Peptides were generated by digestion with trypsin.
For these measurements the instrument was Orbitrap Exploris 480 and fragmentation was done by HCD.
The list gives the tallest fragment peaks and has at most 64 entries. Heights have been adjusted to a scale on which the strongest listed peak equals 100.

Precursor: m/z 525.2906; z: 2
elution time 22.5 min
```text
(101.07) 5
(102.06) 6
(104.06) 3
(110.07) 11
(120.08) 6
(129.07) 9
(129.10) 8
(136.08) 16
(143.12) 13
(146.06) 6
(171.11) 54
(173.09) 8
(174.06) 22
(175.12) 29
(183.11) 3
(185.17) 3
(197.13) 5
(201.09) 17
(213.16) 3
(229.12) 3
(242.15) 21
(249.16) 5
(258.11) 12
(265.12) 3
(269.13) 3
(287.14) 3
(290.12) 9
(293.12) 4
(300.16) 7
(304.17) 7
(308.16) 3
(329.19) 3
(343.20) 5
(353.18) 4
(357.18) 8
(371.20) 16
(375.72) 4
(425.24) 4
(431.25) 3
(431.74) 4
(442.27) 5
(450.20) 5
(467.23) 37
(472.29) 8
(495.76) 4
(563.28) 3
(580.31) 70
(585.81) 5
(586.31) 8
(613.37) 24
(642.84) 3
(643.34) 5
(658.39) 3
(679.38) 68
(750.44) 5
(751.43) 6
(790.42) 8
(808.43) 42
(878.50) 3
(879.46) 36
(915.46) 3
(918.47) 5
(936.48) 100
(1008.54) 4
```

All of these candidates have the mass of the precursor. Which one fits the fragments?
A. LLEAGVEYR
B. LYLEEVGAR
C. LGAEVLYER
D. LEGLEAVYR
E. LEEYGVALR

Answer C: LGAEVLYER. Number of matched b and y ions: 3 for A, 2 for B, 11 for C, 3 for D and 2 for E.

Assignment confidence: 99%
Peak labels: GA-CO internal 101.07; imm. E 102.06; GA internal 129.07; imm. Y 136.08; a2 143.12; b2 171.11; AE-CO internal 173.09; y1 175.12; VL-CO internal 185.17; AE internal 201.09; VL internal 213.16; EV internal 229.12; b3 242.15; GAE internal 258.11; YE-CO internal 265.12; y2-NH3 287.14; YE internal 293.12; AEV internal 300.16; y2 304.17; a4 343.20; b4-H2O 353.18; GAEV internal 357.18; b4 371.20; y3-NH3 450.20; y3 467.23; y4-NH3 563.28; y4 580.31; y5 679.38; y6-H2O 790.42; y6 808.43; y7 879.46; y8-H2O 918.47; y8 936.48